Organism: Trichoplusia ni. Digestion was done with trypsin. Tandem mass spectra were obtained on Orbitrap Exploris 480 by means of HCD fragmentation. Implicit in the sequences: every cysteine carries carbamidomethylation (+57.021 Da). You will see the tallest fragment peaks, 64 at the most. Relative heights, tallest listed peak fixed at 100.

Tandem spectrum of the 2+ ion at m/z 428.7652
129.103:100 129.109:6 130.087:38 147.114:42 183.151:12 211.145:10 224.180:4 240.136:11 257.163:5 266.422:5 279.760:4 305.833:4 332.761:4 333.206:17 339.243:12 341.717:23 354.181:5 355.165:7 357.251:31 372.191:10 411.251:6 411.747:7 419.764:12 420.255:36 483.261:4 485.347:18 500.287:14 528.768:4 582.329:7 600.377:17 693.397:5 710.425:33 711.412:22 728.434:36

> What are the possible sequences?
{"KQDKPIK": "high"}

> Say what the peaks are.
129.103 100 y1-H2O
129.109 6 ?
130.087 38 y1-NH3
147.114 42 y1
183.151 12 internal PI-CO
211.145 10 internal PI
224.180 4 ?
240.136 11 b2-NH3
257.163 5 b2
266.422 5 ?
279.760 4 ?
305.833 4 ?
332.761 4 ?
333.206 17 ?
339.243 12 y3-H2O
341.717 23 ?
354.181 5 b3-H2O
355.165 7 b3-NH3
357.251 31 y3
372.191 10 b3
411.251 6 ?
411.747 7 ?
419.764 12 p-H2O++
420.255 36 p-NH3++
483.261 4 b4-NH3
485.347 18 y4
500.287 14 b4
528.768 4 ?
582.329 7 ?
600.377 17 y5
693.397 5 b6-NH3
710.425 33 b6
711.412 22 y6-NH3
728.434 36 y6

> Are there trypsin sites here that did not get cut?
The sequence shows 1: after K1.

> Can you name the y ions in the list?
y1, y3, y4, y5 and y6.

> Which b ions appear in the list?
b2, b3, b4 and b6.

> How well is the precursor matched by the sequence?
The calculated m/z is 428.7662, so the error is -2.3 ppm.